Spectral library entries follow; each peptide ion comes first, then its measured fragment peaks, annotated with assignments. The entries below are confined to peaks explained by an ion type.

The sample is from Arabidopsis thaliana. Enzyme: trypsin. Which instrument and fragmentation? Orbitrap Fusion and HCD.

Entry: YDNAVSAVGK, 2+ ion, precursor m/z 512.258
84.080	33	imm K-17
87.055	38	imm N
129.102	69	y1-18
130.086	31	y1-17
136.075	999	imm Y
147.112	62	y1
230.077	23	internal DN
251.102	193	a2
279.097	175	b2
315.166	33	internal SAVG
393.140	70	b3
560.339	197	y6
631.378	118	y7
728.394	34	y8-17
745.419	240	y8
843.421	53	y9-17
860.446	179	y9
Chance of being right: 99%

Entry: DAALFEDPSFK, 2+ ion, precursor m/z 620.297
86.096	104	imm L/I
120.080	153	imm F
129.102	39	y1-18
157.133	160	internal AL-28
159.076	349	a2
185.092	89	internal PS
185.129	62	internal AL
187.071	849	b2
213.086	145	internal DP
258.108	999	b3
276.168	78	y2-18
294.181	100	y2
343.195	47	a4
371.195	107	b4
460.256	111	y4-18
478.266	995	y4
593.292	170	y5
722.336	318	y6
869.405	991	y7
964.471	58	y8-18
982.490	350	y8
1053.523	108	y9
Chance of being right: 99%

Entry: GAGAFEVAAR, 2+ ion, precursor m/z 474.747
101.071	345	a2
120.080	318	imm F
129.066	278	b2
175.119	131	y1
186.087	526	b3
229.130	288	y2-17
249.124	72	internal FE-28
257.125	128	b4
277.117	70	internal FE
317.192	277	y3
346.688	66	y6^2
416.262	539	y4
465.745	62	prec-18^2
545.305	582	y5
692.372	999	y6
763.406	120	y7
820.429	395	y8
Chance of being right: 99%

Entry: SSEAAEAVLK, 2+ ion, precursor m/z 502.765
84.044	296	imm E-18
102.055	999	imm E
129.102	147	y1-18
130.086	173	y1-17
143.082	142	internal AA
147.076	923	a2
147.113	278	y1
157.060	463	b2-18
173.092	126	internal EA-28
175.071	606	b2
189.087	196	internal SE-28
199.071	216	internal SE-18
201.087	379	internal EA
217.082	189	internal SE
260.197	448	y2
272.124	272	internal EAA
286.103	520	b3-18
288.120	100	internal SEA
300.154	111	internal EAV
304.115	210	b3
343.159	180	internal AAEA
357.143	90	b4-18
359.265	152	y3
430.304	292	y4
559.343	211	y5
630.385	425	y6
701.418	342	y7
830.469	113	y8
Chance of being right: 99%

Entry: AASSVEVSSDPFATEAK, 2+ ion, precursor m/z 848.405
115.086	73	a2
143.081	165	b2
147.112	72	y1
212.102	87	b3-18
218.150	91	y2
229.118	132	internal VE
299.134	285	b4-18
317.149	72	b4
347.194	80	y3
398.202	204	b5-18
403.182	107	internal SSVE
448.240	198	y4
519.276	209	y5
527.241	105	b6-18
546.258	108	internal PFATE
745.382	69	y7-18
763.396	999	y7
878.416	88	y8
965.451	238	y9
1052.487	658	y10
1151.553	372	y11
1262.578	96	y12-18
1280.596	429	y12
Chance of being right: 99%